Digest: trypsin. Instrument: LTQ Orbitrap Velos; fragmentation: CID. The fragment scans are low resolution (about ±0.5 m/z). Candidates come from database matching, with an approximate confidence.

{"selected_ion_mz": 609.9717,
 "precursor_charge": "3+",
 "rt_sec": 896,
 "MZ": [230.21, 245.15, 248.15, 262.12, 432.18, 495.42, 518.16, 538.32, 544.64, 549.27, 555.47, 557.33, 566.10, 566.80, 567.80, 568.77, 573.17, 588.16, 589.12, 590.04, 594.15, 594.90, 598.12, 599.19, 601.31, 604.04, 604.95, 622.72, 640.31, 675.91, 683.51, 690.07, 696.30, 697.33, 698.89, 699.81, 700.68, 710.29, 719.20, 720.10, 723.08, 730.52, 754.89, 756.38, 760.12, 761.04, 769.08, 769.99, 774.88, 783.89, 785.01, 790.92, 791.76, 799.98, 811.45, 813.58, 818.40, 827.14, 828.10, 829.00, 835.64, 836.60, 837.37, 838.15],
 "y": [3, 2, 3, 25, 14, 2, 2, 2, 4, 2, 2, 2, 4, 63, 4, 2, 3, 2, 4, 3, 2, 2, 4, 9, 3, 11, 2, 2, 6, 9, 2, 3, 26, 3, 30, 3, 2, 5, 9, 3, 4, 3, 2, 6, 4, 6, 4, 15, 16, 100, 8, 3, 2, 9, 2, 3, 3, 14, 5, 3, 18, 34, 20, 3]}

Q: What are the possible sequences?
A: [TMT6plex]-SDC[Nethylmaleimide]K[TMT6plex]DFASESR - very high

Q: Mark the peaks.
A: {"y2": 262.12, "y5": 549.27, "y6": 696.30, "y9++": 698.89, "y10++": 756.38, "b2": 432.18, "b5++": 566.80, "b6++": 640.31, "b7++": 675.91, "b8++": 719.20, "b9++": 783.89, "b10++": 827.14, "y2-NH3": 245.15, "b9-H2O++": 774.88, "precursor-H2O+++": 604.04, "y6 13C": 697.33}

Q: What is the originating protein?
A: Heat shock protein 75 kDa, mitochondrial (Trap1, Q9CQN1), residues 261 to 271.

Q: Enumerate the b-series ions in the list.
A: b2, b5, b6, b7, b8, b9 and b10.